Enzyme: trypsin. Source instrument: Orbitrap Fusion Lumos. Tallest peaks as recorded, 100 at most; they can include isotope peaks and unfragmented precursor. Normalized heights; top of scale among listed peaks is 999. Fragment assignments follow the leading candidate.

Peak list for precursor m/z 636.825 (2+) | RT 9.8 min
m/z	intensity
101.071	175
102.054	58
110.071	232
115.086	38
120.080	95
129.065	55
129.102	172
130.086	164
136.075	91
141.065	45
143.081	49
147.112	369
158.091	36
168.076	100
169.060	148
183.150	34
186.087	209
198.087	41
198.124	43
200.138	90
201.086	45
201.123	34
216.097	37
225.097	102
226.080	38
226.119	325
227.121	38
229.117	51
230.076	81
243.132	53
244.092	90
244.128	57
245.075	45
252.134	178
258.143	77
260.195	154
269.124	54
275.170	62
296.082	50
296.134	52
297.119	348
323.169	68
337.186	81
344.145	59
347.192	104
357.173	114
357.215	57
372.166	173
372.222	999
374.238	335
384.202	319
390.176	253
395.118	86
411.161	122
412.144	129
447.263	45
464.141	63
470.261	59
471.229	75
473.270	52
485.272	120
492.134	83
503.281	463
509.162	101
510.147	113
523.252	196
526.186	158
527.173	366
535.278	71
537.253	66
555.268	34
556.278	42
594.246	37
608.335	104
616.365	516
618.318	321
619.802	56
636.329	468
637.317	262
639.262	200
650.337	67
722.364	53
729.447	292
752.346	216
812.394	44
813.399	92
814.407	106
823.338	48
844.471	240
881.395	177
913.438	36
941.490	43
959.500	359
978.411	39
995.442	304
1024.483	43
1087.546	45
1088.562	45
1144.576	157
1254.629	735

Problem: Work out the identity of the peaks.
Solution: y1 +K (147.112), y2 +I (260.195), y3 +N (374.238), y4 +E (503.281), y5 +L (616.365), y6 +L (729.447), y7 +D (844.471), y8 +D (959.500), y9 +Q (1087.546), y10 +G (1144.576), b2 +QG (186.087), y1-H2O (129.102), y1-NH3 (130.086), y3-NH3 (357.215), y4-H2O (485.272), y8-H2O (941.490), y9-H2O^2 (535.278), b2-H2O (168.076), b2-NH3 (169.060), b3-H2O (296.134), b3-NH3 (297.119), b4-H2O (411.161), b4-NH3 (412.144), b5-H2O (526.186), b5-NH3 (527.173), b6-H2O (639.262), b7-H2O (752.346), b8-H2O (881.395), b9-H2O (995.442), a1 (101.071), a2 (158.091), int(DL-CO) (201.123), int(QD-CO) (216.097), int(DL) (229.117), int(LE) (243.132), int(QD) (244.092), int(DDL) (344.145), int(LEN) (357.173), int(LLEN) (470.261), imm E (102.054)

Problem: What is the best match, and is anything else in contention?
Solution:
1. QGQDDLLENIK [very high, 99%]

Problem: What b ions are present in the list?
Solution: b2.

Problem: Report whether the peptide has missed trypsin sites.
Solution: None were missed.

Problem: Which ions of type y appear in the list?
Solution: y1, y2, y3, y4, y5, y6, y7, y8, y9 and y10.

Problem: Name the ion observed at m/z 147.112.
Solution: The peak at m/z 147.112 is y1: the last residue (K), charge 1+.